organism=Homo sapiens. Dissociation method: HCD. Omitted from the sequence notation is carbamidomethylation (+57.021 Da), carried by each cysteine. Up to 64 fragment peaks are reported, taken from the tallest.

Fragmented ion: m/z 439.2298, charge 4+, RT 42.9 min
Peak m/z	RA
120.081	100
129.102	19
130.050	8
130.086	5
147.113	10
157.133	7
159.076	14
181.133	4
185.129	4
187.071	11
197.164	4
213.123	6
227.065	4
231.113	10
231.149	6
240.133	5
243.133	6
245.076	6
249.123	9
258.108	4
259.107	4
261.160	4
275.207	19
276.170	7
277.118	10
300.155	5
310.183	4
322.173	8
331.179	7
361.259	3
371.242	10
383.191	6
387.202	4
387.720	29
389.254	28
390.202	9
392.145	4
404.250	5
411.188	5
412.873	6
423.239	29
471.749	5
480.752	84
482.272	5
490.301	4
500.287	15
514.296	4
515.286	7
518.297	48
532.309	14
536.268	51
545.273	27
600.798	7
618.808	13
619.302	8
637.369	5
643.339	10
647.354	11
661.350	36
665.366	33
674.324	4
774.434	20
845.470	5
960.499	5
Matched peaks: y1 147.113, y2 275.207, y3 404.250, y4 532.309, y5 661.350, y5^2+ 331.179, y6 774.434, y6^2+ 387.720, y7 845.470, y7^2+ 423.239, y8 960.499, y8^2+ 480.752, y9^2+ 545.273, y10^2+ 618.808, y10^3+ 412.873, b2 276.170, b3 389.254, b4 518.297, b5 665.366, y1-H2O 129.102, y1-NH3 130.086, y4-H2O 514.296, y4-NH3 515.286, y5-H2O 643.339, y5-H2O^2+ 322.173, y8-H2O^2+ 471.749, y9-H2O^2+ 536.268, y11-H2O^2+ 674.324, b3-H2O 371.242, b4-H2O 500.287, b5-H2O 647.354, a3 361.259, a4 490.301, a5 637.369, int. AL-CO 157.133, int. DA-CO 159.076, int. AL 185.129, int. DA 187.071, int. ED-H2O 227.065, int. IE 243.133, int. ED 245.076, int. EF-CO 249.123, int. EQ 258.108, int. EF-H2O 259.107, int. FI 261.160, int. EF 277.118, int. DAL 300.155, int. FIE 390.202, int. FED 392.145, immonium F 120.081
Proposed peptide: KFIEFEDALEQEKK (near certain, 99%)
Modified residues: none
Chemical formula: C80H124N18O26
Monoisotopic mass: 1752.8934 Da
Cleavages seen: 12 of 13
Organism: Homo sapiens
Precursor neutral mass: 1752.890 Da